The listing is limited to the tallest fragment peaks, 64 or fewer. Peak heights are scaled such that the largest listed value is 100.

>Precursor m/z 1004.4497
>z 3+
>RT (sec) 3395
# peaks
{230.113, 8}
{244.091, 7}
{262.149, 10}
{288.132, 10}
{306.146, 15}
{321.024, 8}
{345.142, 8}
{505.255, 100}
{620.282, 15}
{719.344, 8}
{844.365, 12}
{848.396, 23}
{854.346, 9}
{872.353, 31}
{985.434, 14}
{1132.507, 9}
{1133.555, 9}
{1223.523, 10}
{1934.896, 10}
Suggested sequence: GFTQDDAHIFC(cam)TEEQIRDEVN(deam)GC(cam)IR (90%)
Elemental formula: C125H191N37O46S2
Theoretical neutral mass: 3010.3185 Da
Share of listed intensity explained: 82%
Backbone bonds with an ion: 8 of 24
Source protein: Threonine--tRNA ligase (thrS, Q8XE27)
Residues: 378-402
Protein's organism: Escherichia coli
Order not fixed by the main ion series: G1-T3, Q4-H8, C11-D18, G22-R25
Interpreted peaks: internal-TQ = 230.113, internal-QD = 244.091, b3-H2O = 288.132, b3 = 306.146, internal-TQD = 345.142, y4 = 505.255, y5 = 620.282, y6 = 719.344, y7 = 848.396, b8-H2O = 854.346, b8 = 872.353, b9 = 985.434, b10 = 1132.507

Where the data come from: Derived from Escherichia coli. The study compares the proteome and transcriptome of Escherichia coli grown at 37°C and at febrile 42°C to explain why motility drops at high temperature. Proteomes were measured by data-independent acquisition, with a project-specific spectral library built from a pooled peptide sample split into high-pH fractions. The sample: run type: fraction series; material: cells; pool: peptides of all growth temperatures (37°C and 42°C); extract: high pH reversed-phase peptide fraction. Proteolytic enzyme: trypsin. Acquisition was done on Q Exactive.